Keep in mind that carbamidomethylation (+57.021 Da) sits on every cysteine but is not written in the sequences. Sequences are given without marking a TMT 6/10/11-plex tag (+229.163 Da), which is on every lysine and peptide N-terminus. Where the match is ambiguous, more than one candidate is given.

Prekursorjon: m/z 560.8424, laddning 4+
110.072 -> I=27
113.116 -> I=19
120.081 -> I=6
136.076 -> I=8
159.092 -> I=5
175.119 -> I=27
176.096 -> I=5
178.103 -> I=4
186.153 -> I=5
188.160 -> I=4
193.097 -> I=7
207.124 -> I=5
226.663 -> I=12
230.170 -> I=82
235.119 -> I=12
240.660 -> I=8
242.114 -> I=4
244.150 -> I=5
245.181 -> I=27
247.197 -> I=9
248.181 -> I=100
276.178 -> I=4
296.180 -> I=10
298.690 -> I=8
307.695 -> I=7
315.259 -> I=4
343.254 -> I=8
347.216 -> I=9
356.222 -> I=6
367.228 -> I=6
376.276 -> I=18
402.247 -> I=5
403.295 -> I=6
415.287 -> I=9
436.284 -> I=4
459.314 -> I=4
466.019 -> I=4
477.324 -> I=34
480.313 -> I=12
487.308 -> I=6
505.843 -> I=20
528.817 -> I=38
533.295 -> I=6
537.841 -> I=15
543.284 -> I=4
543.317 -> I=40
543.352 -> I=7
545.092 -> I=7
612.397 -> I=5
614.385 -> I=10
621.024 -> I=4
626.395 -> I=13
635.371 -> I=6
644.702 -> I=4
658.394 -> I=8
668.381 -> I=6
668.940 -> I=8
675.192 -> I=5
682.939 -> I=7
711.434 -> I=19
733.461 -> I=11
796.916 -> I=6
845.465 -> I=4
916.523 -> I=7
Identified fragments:
ion	m/z
H immonium	110.072
tag ion	230.170
internal PGS	242.114
y3-18^2+	298.690
y3^2+	307.695
y4-18^2+	347.216
y4^2+	356.222
y1	376.276
y2-18	459.314
y2	477.324
b3	533.295
b6^2+	537.841
y3	614.385
b9^2+	658.394
y4	711.434
Match: GM(ox)VLAKPGSITPHTK
Probability correct: 99%
Formula: C92[13C]12H177N22[15N]3O26S
Theoretical neutral mass: 2239.3331 Da
Precursor error: +3.3 ppm
Matched intensity: 32%
Cleavages seen: 7 of 14
Protein: Elongation factor Tu (tuf, P33171)
Position in protein: 300-314
Organism: Synechococcus elongatus
Measured neutral mass: 2239.340 Da
Order not fixed by the main ion series: G1-V3, L4-K6, P7-S9, I10-T11

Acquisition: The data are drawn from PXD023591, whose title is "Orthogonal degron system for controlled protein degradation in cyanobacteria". The sample comes from Synechococcus elongatus PCC 7942 = FACHB-805. Sample details: strain: PCC 7942; method: TMT labelling, nanoLC-MS/MS Q Exactive HF-X, HCD DDA; mixed conditions: uninduced, 2 h induced, 4 h induced degron system (3 replicates each). The digesting enzyme was trypsin.